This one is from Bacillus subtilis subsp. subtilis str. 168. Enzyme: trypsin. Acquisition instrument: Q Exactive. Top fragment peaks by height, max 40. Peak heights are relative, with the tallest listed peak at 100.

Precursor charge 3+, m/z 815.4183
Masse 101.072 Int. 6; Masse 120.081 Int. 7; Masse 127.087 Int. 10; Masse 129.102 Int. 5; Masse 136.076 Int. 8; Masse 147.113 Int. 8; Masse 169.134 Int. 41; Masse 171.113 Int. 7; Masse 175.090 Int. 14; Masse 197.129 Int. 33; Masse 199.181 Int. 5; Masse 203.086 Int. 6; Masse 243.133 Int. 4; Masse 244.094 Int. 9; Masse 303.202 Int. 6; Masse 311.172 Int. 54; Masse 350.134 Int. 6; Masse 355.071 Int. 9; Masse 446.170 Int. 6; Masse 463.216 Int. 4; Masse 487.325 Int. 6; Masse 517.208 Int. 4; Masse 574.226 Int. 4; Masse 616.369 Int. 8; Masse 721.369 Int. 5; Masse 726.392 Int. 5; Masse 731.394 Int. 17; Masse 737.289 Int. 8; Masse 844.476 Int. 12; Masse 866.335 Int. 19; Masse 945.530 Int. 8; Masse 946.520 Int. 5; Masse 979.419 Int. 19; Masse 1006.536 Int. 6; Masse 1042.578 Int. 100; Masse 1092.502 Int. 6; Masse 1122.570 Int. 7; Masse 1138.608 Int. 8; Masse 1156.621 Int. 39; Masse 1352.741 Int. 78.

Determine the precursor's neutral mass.
Take the m/z, subtract 1.00728, multiply what remains by 3, and you get 2443.233 Da.

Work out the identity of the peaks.
imm(Q) at 101.072; y1-H2O at 129.102; imm(Y) at 136.076; y1 at 147.113; int PV-CO at 169.134; int LG at 171.113; a2 at 175.090; int PV at 197.129; b2 at 203.086; int EI at 243.133; int QD at 244.094; y3 at 303.202; int PVN at 311.172; int GYE at 350.134; b4 at 446.170; int GYEI at 463.216; y5 at 487.325; b5 at 517.208; b6 at 574.226; y6 at 616.369; y7 at 731.394; b7 at 737.289; y8 at 844.476; b8 at 866.335; y9 at 945.530; b9 at 979.419; y10 at 1042.578; b10 at 1092.502; y11-H2O at 1138.608; y11 at 1156.621; y13 at 1352.741

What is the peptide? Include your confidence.
AMQDAGYEIIPVNPTIDEALGVK 0.99

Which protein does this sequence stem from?
Uncharacterized protein YneT (yneT, Q45065), residues 38 to 60.

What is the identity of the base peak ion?
The signal at m/z 1042.578 is annotated y10: the last 10 residues (PTIDEALGVK), charge 1+.

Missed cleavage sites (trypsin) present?
Zero missed sites.